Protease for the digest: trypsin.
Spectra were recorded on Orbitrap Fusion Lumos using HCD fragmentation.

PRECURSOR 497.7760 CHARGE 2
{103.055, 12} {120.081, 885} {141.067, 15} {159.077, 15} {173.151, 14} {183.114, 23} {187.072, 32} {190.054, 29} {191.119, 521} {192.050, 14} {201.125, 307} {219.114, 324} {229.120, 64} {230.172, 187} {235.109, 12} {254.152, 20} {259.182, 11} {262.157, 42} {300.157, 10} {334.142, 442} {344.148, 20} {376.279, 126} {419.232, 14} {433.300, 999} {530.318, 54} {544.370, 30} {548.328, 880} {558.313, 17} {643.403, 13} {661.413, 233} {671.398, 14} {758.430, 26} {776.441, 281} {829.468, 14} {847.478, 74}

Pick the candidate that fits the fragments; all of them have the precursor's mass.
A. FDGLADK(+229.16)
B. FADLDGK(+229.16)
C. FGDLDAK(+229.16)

FADLDGK(+229.16), option B.

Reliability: almost certain, 99%
Identified fragments:
376.279	y1
433.300	y2
548.328	y3
661.413	y4
776.441	y5
847.478	y6
219.114	b2
334.142	b3
530.318	y3-H2O
643.403	y4-H2O
758.430	y5-H2O
829.468	y6-H2O
191.119	a2
159.077	int. AD-CO
187.072	int. AD
201.125	int. DL-CO
229.120	int. DL
300.157	int. ADL
344.148	int. DLD
120.081	F immonium
230.172	whole tag